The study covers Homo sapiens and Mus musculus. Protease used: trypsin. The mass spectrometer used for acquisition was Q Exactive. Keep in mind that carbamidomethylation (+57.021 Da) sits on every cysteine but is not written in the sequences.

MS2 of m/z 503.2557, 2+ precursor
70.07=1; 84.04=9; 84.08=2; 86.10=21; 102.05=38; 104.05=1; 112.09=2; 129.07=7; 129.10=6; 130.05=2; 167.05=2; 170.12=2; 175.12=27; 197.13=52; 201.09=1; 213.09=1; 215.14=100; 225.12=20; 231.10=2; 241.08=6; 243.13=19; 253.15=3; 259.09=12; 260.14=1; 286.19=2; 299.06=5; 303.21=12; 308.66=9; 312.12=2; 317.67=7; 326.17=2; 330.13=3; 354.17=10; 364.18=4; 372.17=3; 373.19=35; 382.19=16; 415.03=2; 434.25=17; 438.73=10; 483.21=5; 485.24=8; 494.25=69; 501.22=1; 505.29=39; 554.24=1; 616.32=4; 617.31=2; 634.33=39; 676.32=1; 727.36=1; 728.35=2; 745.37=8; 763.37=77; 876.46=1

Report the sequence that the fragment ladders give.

Converting the precursor at m/z 503.2557 (2+) to neutral mass gives 1004.497 Da.

y-ion series, C-terminus onward, starting at 19.018 (water plus a proton):
y1 175.12: +156.10 = R
y2 303.21: +128.09 = K
y3 434.25: +131.04 = M
y4 505.29: +71.04 = A
y5 634.33: +129.04 = E
y6 763.37: +129.04 = E
y7 876.46: +113.09 = L/I
Step from the last y ion to MH+: 129.04 = E

b series read N-terminus first; origin at a proton (1.007):
b2 243.13: +242.12 = maybe E + L/I, or K + N; order not shown
b3 372.17: +129.04 = E
b4 501.22: +129.05 = E

The matched sequence, EIEEAMKR, has a theoretical mass of 1004.496 Da. The masses do not tell L from I, so that choice is not read from the ladders.

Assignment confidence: secure
Labelled peaks:
84.04  Imm-E-H2O
84.08  Imm-K-NH3
86.10  Imm-L/I
102.05  a1+
104.05  Imm-M
112.09  Imm-R-NH3
175.12  y1+
201.09  internal-EA
215.14  a2+
225.12  b2-H2O+
231.10  internal-EE-CO
241.08  internal-EE-H2O
243.13  b2+
253.15  y4++
259.09  internal-EE
260.14  internal-MK
286.19  y2-NH3+
303.21  y2+
308.66  y5-H2O++
312.12  internal-EEA-H2O
317.67  y5++
330.13  internal-EEA
354.17  b3-H2O+
372.17  b3+
373.19  y6-H2O++
382.19  y6++
434.25  y3+
438.73  y7++
483.21  b4-H2O+
494.25  parent-H2O++
501.22  b4+
505.29  y4+
554.24  b5-H2O+
616.32  y5-H2O+
617.31  y5-NH3+
634.33  y5+
745.37  y6-H2O+
763.37  y6+
876.46  y7+